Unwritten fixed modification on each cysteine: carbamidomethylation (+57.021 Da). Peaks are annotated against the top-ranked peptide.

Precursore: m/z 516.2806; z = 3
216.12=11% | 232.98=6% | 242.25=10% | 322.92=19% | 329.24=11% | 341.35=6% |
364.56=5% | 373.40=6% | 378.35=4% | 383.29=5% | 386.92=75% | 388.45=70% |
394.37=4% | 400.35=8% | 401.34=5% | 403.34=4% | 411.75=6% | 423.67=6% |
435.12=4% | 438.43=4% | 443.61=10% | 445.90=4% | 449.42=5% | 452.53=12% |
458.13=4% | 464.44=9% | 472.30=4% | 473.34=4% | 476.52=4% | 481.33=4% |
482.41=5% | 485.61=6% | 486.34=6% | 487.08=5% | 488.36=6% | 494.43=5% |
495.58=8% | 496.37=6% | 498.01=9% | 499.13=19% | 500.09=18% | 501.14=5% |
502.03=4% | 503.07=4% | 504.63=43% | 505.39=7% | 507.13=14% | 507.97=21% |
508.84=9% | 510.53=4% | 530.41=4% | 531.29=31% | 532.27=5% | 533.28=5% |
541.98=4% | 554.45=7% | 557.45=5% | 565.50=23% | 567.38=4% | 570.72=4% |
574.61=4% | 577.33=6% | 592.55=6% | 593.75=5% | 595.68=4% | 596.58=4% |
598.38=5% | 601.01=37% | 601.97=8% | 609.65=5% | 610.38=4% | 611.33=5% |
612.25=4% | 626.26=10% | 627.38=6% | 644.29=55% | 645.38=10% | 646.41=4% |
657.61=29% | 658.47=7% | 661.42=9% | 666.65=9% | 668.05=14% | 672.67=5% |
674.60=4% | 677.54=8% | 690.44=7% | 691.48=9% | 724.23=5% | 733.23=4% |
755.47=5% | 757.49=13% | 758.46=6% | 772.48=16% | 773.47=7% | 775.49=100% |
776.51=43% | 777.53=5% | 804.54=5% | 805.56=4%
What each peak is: 464.44 = y4+, 577.33 = y5+, 775.49 = y7+, 388.45 = y7++, 452.53 = y8++, 666.65 = y12++, 216.12 = b2+, 329.24 = b3+, 400.35 = b4+, 531.29 = b5+, 644.29 = b6+, 772.48 = b7+, 386.92 = b7++, 661.42 = y6-NH3+, 757.49 = y7-H2O+, 565.50 = y10-H2O++, 601.01 = y11-H2O++, 532.27 = b5+ 13C, 645.38 = b6+ 13C, 773.47 = b7+ 13C, 776.51 = y7+ 13C
Peptide call: TNLAMIQPTIPGYK (confident, 99%)
Modified residues: none
Elemental formula: C70H115N17O20S
Theoretical neutral mass: 1545.8225 Da
Mass error: -1.6 ppm
Bond coverage: 8 of 13
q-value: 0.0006

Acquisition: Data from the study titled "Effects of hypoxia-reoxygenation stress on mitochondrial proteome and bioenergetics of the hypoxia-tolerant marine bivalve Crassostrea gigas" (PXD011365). The sample was sourced from Magallana gigas. Conditions of this sample: material: gill mitochondria; extract: phosphoprotein-enriched mitochondrial proteins. The protease here was trypsin. Fragment m/z values are accurate only to about 0.5.